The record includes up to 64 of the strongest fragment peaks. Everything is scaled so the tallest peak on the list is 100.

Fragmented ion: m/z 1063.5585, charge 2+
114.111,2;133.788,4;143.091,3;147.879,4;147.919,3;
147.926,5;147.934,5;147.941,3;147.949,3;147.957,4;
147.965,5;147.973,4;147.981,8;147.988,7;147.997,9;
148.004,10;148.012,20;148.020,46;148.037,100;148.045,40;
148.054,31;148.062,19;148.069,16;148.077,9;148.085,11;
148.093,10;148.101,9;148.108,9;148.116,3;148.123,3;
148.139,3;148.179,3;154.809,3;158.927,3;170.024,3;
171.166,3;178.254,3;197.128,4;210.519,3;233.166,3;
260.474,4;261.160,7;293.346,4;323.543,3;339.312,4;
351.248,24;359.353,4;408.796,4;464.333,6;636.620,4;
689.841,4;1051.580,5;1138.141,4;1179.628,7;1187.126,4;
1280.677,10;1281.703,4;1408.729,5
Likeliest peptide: LFLNETQTQEITEDIPVK(+8) - highly likely, 90%
Formula: C88[13C]6H152N20[15N]2O33; Monoisotopic mass: 2125.1034 Da; Share of listed intensity explained: 12%; Cleavages seen: 7 of 17; Source protein: Isoleucine--tRNA ligase, cytoplasmic (IARS1, P41252); Taxon: Homo sapiens; Measured neutral mass: 2125.102 Da; Residues the ladder does not order: L1-F2, L3-T6, E10-D14, P16-K18
Fragment annotation:
  233.17 a2
  261.16 b2
  351.25 y3
  464.33 y4
  1051.58 y9
  1179.63 y10
  1280.68 y11
  1408.73 y12

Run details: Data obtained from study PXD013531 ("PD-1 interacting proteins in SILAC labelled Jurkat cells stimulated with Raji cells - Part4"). Sample source (organism): Homo sapiens. Recorded for this sample: strain: Jurkat T cells with heavy-labelled Raji B cells; material: PD-1-OST affinity-purified complexes from cell lysate; extract: Strep-Tactin affinity purification. For digestion, trypsin was used. Analysis was carried out on Orbitrap Fusion Lumos. The peak lists were processed by MaxQuant, which moves fragments of known charge to their 1+ m/z.